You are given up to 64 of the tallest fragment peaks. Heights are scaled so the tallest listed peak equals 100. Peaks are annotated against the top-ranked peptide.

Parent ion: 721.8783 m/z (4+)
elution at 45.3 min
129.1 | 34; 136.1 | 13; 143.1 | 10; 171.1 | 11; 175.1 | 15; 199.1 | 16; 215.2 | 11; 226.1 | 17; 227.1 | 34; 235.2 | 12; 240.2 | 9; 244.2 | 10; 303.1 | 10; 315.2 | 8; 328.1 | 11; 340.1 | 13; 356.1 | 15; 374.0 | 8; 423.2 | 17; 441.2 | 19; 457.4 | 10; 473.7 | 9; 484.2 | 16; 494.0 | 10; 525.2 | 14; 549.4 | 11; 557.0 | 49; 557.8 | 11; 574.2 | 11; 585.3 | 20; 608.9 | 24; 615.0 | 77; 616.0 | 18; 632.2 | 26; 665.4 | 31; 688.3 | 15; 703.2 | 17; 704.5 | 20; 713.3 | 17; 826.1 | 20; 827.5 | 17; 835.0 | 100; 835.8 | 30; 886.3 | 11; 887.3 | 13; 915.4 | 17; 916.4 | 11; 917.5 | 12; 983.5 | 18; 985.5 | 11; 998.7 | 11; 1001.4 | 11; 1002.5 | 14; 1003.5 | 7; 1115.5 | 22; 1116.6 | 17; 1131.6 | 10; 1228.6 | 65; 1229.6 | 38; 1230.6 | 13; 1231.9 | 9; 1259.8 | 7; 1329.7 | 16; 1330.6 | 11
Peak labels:
m/z 175.1: y1
m/z 632.2: y5
m/z 1002.5: y8
m/z 1131.6: y9
m/z 1228.6: y10
m/z 615.0: y10 2+
m/z 1329.7: y11
m/z 665.4: y11 2+
m/z 835.0: y14 2+
m/z 557.0: y14 3+
m/z 129.1: b2 2+
m/z 356.1: b3
m/z 484.2: b4
m/z 585.3: b5
m/z 827.5: b7
m/z 1001.4: b9
m/z 1115.5: b10
m/z 608.9: b11 2+
m/z 985.5: y8-NH3
m/z 240.2: b2-NH3
m/z 983.5: b9-H2O
m/z 328.1: a3
m/z 1003.5: y8 M+1
m/z 1116.6: b10 M+1
m/z 1229.6: y10 M+1
m/z 1330.6: y11 M+1
Best match: KQVQTLESSNTPELTPEEQLSEKLR (confidence 99%)
Chemical formula: C122H206N34O46
Theoretical neutral mass: 2883.4825 Da
Precursor error: +0.5 ppm
Intensity explained: 56%
Order taken from the database: K1-Q2, L6-E7, P12-L14, E18-L20, S21-L24

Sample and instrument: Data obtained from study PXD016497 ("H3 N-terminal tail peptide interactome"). Sampled organism(s): Xenopus laevis. The sample: material: egg extract; extract: biotinylated H3.3 N-terminal tail peptide pull-down, streptavidin beads. Digest: trypsin. Fragment spectra were generated by HCD and measured on Orbitrap Fusion. Expect fragment mass errors of up to 0.5 m/z.